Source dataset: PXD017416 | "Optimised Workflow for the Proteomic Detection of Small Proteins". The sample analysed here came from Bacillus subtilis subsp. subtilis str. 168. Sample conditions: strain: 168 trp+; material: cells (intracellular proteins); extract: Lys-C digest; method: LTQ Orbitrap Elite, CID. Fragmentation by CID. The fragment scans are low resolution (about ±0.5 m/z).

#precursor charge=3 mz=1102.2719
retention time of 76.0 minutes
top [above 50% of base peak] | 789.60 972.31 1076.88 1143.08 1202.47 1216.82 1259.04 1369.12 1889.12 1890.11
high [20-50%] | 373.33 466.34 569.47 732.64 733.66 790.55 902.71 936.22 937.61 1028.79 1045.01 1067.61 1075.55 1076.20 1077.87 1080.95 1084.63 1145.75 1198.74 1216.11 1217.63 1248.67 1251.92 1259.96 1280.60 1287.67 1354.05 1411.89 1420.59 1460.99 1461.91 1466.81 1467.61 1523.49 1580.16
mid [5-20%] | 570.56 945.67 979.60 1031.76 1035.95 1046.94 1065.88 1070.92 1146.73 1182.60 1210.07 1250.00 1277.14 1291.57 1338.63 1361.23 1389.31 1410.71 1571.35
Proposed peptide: GVPIVPGSQGIIENVEEAVSLANEIGYPVIIK
Assignment confidence: 0.90
Formula: C150H246N36O47 | Calculated mass: 3303.7966 Da | Explained intensity: 53% | Protein's organism: Bacillus subtilis | Specificity: one end was not made by the enzyme | Order taken from the database: G1-V5, P6-V15, E16-V19, S20-L21, P28-V29
Fragment matches: 373.33 = y3+, 466.34 = b5+, 569.47 = y5+, 570.56 = y5+ isotope, 732.64 = y6+, 733.66 = y6+ isotope, 789.60 = y7+, 790.55 = y7+ isotope, 902.71 = y8+, 936.22 = b19-H2O++, 979.60 = b20-H2O++, 1031.76 = y9+, 1045.01 = b21++, 1080.95 = b22++, 1145.75 = y10+, 1146.73 = y10+ isotope, 1202.47 = b24++, 1216.82 = y11+, 1217.63 = y11+ isotope, 1250.00 = b25-H2O++, 1259.04 = b25++, 1287.67 = b26++, 1369.12 = b27++, 1420.59 = y27++, 1460.99 = b15+, 1466.81 = b29++, 1523.49 = b30++, 1580.16 = b31++, 1889.12 = b19+, 1890.11 = b19+ isotope